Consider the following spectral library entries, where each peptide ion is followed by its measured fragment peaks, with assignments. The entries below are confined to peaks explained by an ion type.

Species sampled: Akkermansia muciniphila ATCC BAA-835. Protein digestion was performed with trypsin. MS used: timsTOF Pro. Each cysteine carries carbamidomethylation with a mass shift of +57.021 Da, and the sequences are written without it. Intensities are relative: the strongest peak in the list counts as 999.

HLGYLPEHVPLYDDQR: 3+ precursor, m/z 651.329
223.158 37 a2
251.153 38 b2
267.110 45 int. EH
303.176 122 y2
471.237 37 b4
533.231 45 y4
572.300 37 b10^2
584.318 160 b5
628.840 45 b11^2
684.830 51 y11^2
696.293 123 y5
782.416 60 a7
809.376 89 y6
810.416 299 b7
825.391 55 b14^2
906.432 172 y7
919.472 120 a8
947.470 999 b8
1005.503 79 y8
1046.538 326 b9
1701.821 164 y14
1951.970 975 prec
Chance of being right: 0.90

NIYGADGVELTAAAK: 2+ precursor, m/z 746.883
200.140 130 a2
228.133 125 b2
360.223 68 y4
374.173 32 b3-NH3
391.197 236 b3
407.154 149 int. YGAD
448.218 124 b4
461.269 169 y5
491.261 39 a5
519.254 56 b5
574.355 187 y6
624.316 29 y13-H2O^2
634.281 50 b6
703.396 372 y7
802.463 83 y8
859.486 322 y9
974.510 332 y10
1045.548 109 y11
1102.569 498 y12
1265.632 999 y13
1492.760 68 prec
Chance of being right: 0.99

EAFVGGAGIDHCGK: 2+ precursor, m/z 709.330
330.145 33 b3-H2O
348.155 168 b3
364.164 37 y3
419.229 40 a4
429.214 13 b4-H2O
447.222 43 b4
486.241 11 b5-H2O
501.221 52 y4
504.245 24 b5
543.251 23 b6-H2O
561.265 14 b6
616.247 96 y5
729.323 11 y6
786.356 115 y7
857.389 52 y8
914.409 62 y9
971.435 360 y10
1070.504 175 y11
1217.569 201 y12
1288.609 70 y13
1417.649 999 prec
Chance of being right: 0.99

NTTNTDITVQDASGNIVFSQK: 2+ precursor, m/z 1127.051
362.202 57 y3
413.177 20 b4-H2O
431.184 15 b4
509.270 85 y4
532.235 24 b5
608.338 67 y5
629.243 10 b6-H2O
647.260 58 b6
721.425 14 y6
732.350 23 a7
760.343 90 b7
835.471 13 y7
843.375 39 b8-H2O
861.390 47 b8
892.489 20 y8
942.453 43 b9-H2O
943.438 12 b9-NH3
960.458 51 b9
979.518 35 y9
1050.557 11 y10
1118.047 75 prec-H2O^2
1293.645 55 y12
1936.961 20 y18
2253.094 999 prec
Chance of being right: 0.99